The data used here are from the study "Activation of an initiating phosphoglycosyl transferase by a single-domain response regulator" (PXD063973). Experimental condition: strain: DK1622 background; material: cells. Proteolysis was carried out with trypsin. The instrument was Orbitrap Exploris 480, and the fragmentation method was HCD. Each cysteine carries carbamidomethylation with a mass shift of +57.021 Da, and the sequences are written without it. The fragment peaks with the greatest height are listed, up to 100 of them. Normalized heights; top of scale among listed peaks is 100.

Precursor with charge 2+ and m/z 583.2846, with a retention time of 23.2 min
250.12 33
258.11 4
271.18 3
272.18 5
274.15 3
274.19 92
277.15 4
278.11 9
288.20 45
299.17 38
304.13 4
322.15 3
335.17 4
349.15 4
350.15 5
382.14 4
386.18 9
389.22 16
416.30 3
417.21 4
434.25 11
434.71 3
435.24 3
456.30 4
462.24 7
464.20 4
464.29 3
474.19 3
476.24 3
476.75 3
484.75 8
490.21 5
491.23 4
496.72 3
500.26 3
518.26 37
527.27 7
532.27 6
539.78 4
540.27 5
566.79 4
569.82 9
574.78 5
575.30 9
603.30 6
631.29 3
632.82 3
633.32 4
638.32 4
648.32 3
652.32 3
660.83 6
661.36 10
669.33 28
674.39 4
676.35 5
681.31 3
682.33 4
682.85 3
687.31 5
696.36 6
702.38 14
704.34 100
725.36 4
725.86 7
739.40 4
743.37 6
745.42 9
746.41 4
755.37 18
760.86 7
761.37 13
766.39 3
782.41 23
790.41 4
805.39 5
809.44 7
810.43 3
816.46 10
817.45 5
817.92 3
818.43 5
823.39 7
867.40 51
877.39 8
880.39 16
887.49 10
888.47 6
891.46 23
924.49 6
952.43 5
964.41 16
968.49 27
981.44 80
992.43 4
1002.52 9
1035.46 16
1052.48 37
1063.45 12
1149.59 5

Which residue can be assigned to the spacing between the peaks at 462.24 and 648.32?
The observed gap, 186.08, agrees with the residue mass of tryptophan (W), 186.08.

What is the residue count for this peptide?
9 residues long.

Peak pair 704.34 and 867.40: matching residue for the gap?
Here the gap is 163.06, a match for tyrosine (Y) with its residue mass of 163.06.

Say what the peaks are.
[(704.34, "y5"), (274.19, "y2"), (981.44, "y7"), (867.40, "y6"), (299.17, "b3"), (1052.48, "y8"), (518.26, "y4"), (250.12, "internal NY-CO"), (1035.46, "y8-NH3"), (964.41, "y7-NH3"), (389.22, "y3"), (278.11, "internal NY"), (462.24, "b4"), (687.31, "y5-NH3"), (350.15, "internal YW"), (464.20, "internal NYW"), (349.15, "internal ANY"), (271.18, "a3"), (648.32, "b5"), (631.29, "b5-NH3")]

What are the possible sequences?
{"LANYWEDVR": "99%"}

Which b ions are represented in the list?
b3, b4 and b5.

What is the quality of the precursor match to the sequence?
theoretical_mz=583.2855; error=-1.5 ppm.